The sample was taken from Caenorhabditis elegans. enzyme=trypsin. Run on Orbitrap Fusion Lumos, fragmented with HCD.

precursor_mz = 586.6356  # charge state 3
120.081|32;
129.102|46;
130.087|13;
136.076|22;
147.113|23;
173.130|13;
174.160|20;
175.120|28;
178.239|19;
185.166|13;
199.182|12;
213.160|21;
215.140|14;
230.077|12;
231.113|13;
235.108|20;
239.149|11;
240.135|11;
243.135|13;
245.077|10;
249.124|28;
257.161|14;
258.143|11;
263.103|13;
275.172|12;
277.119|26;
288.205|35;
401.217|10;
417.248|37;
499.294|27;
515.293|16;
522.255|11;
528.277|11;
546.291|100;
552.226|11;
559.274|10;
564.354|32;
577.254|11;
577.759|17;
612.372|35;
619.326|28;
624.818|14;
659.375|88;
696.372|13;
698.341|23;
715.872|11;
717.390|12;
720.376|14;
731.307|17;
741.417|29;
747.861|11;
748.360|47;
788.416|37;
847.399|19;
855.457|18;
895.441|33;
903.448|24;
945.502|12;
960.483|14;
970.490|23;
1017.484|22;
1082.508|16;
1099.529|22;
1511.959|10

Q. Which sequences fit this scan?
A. KQLELENDELEELR 0.99

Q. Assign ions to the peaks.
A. 175.120 is y1+ +R | 288.205 is y2+ +L | 417.248 is y3+ +E | 546.291 is y4+ +E | 659.375 is y5+ +L | 788.416 is y6+ +E | 903.448 is y7+ +D | 1017.484 is y8+ +N | 257.161 is b2+ +KQ | 499.294 is b4+ +LE | 612.372 is b5+ +L | 741.417 is b6+ +E | 855.457 is b7+ +N | 970.490 is b8+ +D | 1099.529 is b9+ +E | 528.277 is y4-H2O+ | 239.149 is b2-H2O+ | 240.135 is b2-NH3+ | 120.081 is b2-H2O++ | 1082.508 is b9-NH3+ | 215.140 is internal LE-CO | 230.077 is internal ND | 243.135 is internal LE | 245.077 is internal DE

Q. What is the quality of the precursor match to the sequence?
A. From the calculated m/z, 586.6354, an error of +0.4 ppm follows.

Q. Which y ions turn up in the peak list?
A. y1, y2, y3, y4, y5, y6, y7 and y8.